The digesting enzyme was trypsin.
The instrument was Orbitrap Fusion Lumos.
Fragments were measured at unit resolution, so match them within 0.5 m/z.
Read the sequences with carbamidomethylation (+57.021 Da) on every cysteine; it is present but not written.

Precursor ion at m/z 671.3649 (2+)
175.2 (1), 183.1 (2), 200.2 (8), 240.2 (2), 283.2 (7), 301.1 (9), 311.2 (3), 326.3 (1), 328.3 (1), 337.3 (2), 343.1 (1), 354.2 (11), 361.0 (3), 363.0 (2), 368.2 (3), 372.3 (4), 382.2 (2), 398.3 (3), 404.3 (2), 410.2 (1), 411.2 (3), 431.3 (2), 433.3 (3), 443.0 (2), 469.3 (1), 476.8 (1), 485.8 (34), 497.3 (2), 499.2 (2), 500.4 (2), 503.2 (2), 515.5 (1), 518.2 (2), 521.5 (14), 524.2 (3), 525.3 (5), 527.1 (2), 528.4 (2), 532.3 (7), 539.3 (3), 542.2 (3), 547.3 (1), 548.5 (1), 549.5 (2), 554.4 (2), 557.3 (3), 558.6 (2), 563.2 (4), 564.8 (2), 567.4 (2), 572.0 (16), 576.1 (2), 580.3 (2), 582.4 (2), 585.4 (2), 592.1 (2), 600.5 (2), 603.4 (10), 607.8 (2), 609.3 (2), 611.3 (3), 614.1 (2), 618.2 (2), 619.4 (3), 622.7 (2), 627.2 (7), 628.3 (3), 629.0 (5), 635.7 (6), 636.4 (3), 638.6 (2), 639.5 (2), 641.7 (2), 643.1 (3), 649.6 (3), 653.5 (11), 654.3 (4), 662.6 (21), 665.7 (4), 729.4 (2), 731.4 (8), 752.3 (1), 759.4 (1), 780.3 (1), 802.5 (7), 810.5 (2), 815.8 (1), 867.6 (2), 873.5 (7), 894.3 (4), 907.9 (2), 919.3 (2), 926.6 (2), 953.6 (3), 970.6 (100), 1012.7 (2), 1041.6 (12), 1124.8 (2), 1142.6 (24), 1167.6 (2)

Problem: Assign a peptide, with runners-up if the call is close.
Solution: AQTAPAAKAGAATGR
How sure: 0.99
Other possibilities: n/a

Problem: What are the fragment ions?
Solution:
ion	m/z
y6+	532.3
y7+	603.4
y8+	731.4
y9+	802.5
y10+	873.5
y11+	970.6
y11++	485.8
y12+	1041.6
y12++	521.5
y13+	1142.6
y13++	572.0
b2+	200.2
b3+	301.1
b4+	372.3
b7+	611.3
y7-H2O+	585.4
y11-NH3+	953.6
b3-H2O+	283.2
b4-H2O+	354.2
prec-H2O++	662.6

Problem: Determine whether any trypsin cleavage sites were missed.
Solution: Cleavage was missed after K8, for a total of 1.

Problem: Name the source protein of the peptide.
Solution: ATP synthase subunit beta (ATP5F1B, A0A6J0SV67), residues 51 to 65.

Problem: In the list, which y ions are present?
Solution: y6, y7, y8, y9, y10, y11, y12 and y13.